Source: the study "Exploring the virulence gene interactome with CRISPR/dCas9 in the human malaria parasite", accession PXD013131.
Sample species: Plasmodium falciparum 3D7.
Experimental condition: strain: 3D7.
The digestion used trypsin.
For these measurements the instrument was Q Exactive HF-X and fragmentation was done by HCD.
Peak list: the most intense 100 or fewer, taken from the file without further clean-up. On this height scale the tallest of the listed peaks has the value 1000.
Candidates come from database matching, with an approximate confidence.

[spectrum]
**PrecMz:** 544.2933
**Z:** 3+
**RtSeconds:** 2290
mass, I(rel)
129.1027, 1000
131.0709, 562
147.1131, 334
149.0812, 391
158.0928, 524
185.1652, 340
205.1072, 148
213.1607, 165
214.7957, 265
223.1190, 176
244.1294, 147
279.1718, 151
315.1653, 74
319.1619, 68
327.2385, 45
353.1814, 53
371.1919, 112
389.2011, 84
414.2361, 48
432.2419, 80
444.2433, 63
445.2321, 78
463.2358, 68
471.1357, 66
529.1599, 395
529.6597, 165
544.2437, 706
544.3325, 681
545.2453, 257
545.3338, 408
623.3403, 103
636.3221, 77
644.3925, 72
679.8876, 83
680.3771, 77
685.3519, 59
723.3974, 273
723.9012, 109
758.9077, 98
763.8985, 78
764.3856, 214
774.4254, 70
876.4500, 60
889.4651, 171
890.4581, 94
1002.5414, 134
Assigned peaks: 147.1131 y1 +K, 774.4254 y6, 889.4651 y7 +D, 445.2321 y7 2+, 1002.5414 y8 +I, 623.3403 y10 2+ +DK, 679.8876 y11 2+ +L, 723.3974 y12 2+ +S, 758.9077 y13 2+ +A, 315.1653 b6 2+, 129.1027 y1-H2O, 158.0928 a2, 353.1814 internal ELQ-H2O, 371.1919 internal ELQ, 444.2433 internal SLDK, 723.9012 y12 2+ iso1
Proposed peptides:
* NASLDKIDEELQKK (very high, 99%)
Modifications: none | Elemental formula: C69H119N19O26 | Mass error: +0.4 ppm | Cleavages seen: 8 of 13 | Source protein: Early transcribed membrane protein 5 (PF3D7_0532100, A0A5K1K7X4) | Location: 92-105 | Organism: Plasmodium falciparum | Measured neutral mass: 1629.858 Da